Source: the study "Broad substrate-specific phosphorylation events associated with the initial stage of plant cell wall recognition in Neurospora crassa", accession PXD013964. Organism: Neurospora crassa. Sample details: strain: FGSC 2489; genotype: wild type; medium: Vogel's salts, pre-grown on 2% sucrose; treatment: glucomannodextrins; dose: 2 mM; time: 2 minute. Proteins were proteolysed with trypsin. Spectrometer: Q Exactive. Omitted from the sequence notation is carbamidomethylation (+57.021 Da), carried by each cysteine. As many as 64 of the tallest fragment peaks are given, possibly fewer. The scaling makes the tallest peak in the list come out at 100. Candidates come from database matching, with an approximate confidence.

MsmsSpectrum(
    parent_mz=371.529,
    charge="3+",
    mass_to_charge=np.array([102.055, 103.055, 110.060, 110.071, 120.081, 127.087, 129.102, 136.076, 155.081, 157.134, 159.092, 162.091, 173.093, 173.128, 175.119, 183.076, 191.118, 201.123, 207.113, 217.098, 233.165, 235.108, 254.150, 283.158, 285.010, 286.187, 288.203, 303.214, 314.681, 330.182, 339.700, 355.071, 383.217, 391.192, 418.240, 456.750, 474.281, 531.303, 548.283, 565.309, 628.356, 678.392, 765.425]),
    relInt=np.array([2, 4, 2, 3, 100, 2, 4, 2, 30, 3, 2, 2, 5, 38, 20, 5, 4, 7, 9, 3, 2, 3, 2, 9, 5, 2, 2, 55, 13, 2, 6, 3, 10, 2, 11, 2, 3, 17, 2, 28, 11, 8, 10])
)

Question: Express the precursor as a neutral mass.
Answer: Taking the proton mass 1.00728 off the m/z and then multiplying by 3 gives 1111.565 Da.

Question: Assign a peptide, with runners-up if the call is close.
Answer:
1) EAFSLFDKR - near certain, 99%

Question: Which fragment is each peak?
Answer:
m/z 102.055: a1
m/z 120.081: imm F
m/z 173.093: a2
m/z 173.128: int. SL-CO
m/z 175.119: y1
m/z 183.076: b2-H2O
m/z 201.123: int. SL
m/z 207.113: int. FS-CO
m/z 217.098: int. FS-H2O
m/z 235.108: int. FS
m/z 283.158: y4²⁺
m/z 286.187: y2-NH3
m/z 303.214: y2
m/z 339.700: y5²⁺
m/z 383.217: y6²⁺
m/z 418.240: y3
m/z 456.750: y7²⁺
m/z 548.283: y4-NH3
m/z 565.309: y4
m/z 678.392: y5
m/z 765.425: y6

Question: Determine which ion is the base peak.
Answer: m/z 120.081 is labelled imm F, which refers to the immonium ion of phenylalanine.

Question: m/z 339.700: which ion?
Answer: The peak at m/z 339.700 comes from y5²⁺, that is, the last 5 residues (LFDKR), charge 2+.

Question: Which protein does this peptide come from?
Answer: Calmodulin (NCU06617, Q7S9P8), residues 8 to 16.